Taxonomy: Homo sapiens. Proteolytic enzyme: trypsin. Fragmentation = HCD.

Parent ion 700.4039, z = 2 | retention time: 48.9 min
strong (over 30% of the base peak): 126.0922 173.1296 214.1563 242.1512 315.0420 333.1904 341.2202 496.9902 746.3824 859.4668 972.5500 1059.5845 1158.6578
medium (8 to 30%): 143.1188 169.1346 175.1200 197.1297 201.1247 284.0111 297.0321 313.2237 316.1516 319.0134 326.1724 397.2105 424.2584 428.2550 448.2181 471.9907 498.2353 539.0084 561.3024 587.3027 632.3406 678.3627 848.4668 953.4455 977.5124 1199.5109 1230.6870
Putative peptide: (+42.01)-KAVSLINAIDTGR, probability 0.98
Molecular formula: C60H106N18O20
Calculated mass: 1398.7831 Da
Precursor mass error: +7.3 ppm
Share of listed intensity explained: 62%
Bonds covered: 10 of 12
From protein: COMM domain-containing protein 10 (COMMD10, Q9Y6G5)
Residues: 17-29
Protein's organism: Homo sapiens
Precursor neutral mass: 1398.793 Da
Peak assignments: a1 = 143.1188; internal SL-CO = 173.1296; y1 = 175.1200; internal SL = 201.1247; a2 = 214.1563; b2 = 242.1512; a3 = 313.2237; y3 = 333.1904; b3 = 341.2202; b4 = 428.2550; y4 = 448.2181; y5 = 561.3024; y6 = 632.3406; y7 = 746.3824; y8 = 859.4668; y9 = 972.5500; y10 = 1059.5845; y11 = 1158.6578